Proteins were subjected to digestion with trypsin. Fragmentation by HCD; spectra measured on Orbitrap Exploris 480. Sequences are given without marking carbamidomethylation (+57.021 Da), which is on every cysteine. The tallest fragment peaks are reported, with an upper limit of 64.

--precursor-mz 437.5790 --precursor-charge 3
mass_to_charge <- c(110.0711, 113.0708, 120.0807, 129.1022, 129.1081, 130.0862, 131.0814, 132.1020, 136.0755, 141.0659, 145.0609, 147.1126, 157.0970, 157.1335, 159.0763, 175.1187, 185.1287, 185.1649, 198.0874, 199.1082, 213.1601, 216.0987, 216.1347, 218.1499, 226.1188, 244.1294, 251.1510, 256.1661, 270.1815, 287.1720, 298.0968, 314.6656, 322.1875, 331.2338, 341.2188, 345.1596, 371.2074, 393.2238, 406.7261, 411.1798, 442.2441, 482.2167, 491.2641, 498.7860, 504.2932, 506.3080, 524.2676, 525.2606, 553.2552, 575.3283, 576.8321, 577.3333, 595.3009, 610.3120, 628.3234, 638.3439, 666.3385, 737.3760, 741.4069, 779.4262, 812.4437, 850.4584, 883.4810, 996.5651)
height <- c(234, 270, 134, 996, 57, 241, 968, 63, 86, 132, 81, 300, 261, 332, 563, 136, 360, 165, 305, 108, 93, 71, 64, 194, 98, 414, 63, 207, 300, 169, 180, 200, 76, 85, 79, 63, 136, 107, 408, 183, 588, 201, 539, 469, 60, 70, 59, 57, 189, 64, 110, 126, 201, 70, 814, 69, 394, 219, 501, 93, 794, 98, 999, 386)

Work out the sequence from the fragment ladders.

Precursor (3+) at m/z 437.5790: neutral mass 1309.715 Da.

y series, C-terminal residue first, counted from water plus a proton (19.018):
y1 147.1126: +128.0948 = K
y2 218.1499: +71.0373 = A
y3 331.2338: +113.0839 = L/I
y4 491.2641: +160.0303 = C(+57.02)
y5 628.3234: +137.0593 = H
y6 741.4069: +113.0835 = L/I
y7 812.4437: +71.0368 = A
y8 883.4810: +71.0373 = A
y9 996.5651: +113.0841 = L/I
Delta mass, final y ion to intact peptide (MH+): 314.16 = a mass that would fit K + W, or Q + W

Starting from a proton (1.007), the b series reads from the N-terminus:
b2 159.0763: +158.0690 = a mass that would fit A + S, or G + T
b3 216.0987: +57.0224 = G

Given the precursor mass, the b ion at 216.0987 and the y ion at 996.5651 break bonds that are 99.07 apart: V

Together the steps give <gap 158.0690>GVLAALHCLAK, with each open stretch written as its mass. Each L may be isoleucine.

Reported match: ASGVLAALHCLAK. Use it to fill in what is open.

- AS: calculated 158.069, observed 158.0690
The peptide's calculated mass is 1309.718 Da.

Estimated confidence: confident
What each peak is: 110.0711: immonium H, 129.1022: y1-H2O, 130.0862: y1-NH3, 131.0814: a2, 141.0659: b2-H2O, 145.0609: SG internal, 147.1126: y1, 157.0970: GV internal, 157.1335: LA-CO internal, 159.0763: b2, 185.1287: LA internal, 185.1649: VL-CO internal, 198.0874: b3-H2O, 213.1601: VL internal, 216.0987: b3, 218.1499: y2, 226.1188: SGV-H2O internal, 244.1294: SGV internal, 251.1510: LH internal, 256.1661: LAA internal, 270.1815: GVL internal, 298.0968: HC internal, 314.6656: y5++, 322.1875: ALH internal, 331.2338: y3, 341.2188: GVLA internal, 345.1596: CLA internal, 371.2074: y6++, 393.2238: AALH internal, 406.7261: y7++, 411.1798: LHC internal, 442.2441: y8++, 482.2167: ALHC internal, 491.2641: y4, 498.7860: y9++, 524.2676: LHCL internal, 576.8321: y11++, 577.3333: y11++ 13C, 628.3234: y5, 741.4069: y6, 812.4437: y7, 883.4810: y8, 996.5651: y9